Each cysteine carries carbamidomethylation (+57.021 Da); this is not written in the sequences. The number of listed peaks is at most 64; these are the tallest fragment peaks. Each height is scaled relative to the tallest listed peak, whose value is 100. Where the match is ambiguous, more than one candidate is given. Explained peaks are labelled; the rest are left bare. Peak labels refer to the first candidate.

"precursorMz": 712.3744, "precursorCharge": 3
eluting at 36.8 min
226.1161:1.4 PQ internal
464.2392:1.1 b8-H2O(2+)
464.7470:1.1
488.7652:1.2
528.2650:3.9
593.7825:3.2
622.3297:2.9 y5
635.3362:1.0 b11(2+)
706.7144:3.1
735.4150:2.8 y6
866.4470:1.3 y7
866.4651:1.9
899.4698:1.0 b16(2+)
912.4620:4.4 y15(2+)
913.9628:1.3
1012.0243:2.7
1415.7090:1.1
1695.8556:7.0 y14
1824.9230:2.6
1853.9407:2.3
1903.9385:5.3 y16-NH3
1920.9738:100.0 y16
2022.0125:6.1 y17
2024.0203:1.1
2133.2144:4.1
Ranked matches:
1) ITPQGYREPVQMINLGYR: probable, 90%
Theoretical neutral mass: 2134.0993 Da; Mass error: +0.9 ppm; Intensity explained: 82%; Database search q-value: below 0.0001; Protein: TonB-dependent receptor (CCNA_00858, A0A0H3C6P3); Location: 650-667; Species: Caulobacter vibrioides; Stretches of unproven order: G5-Q11, N14-G16, Y17-R18

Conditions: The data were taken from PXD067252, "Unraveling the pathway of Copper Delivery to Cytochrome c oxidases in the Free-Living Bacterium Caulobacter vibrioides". Sample species: Caulobacter vibrioides NA1000. Digestion: trypsin. The instrument was timsTOF Pro.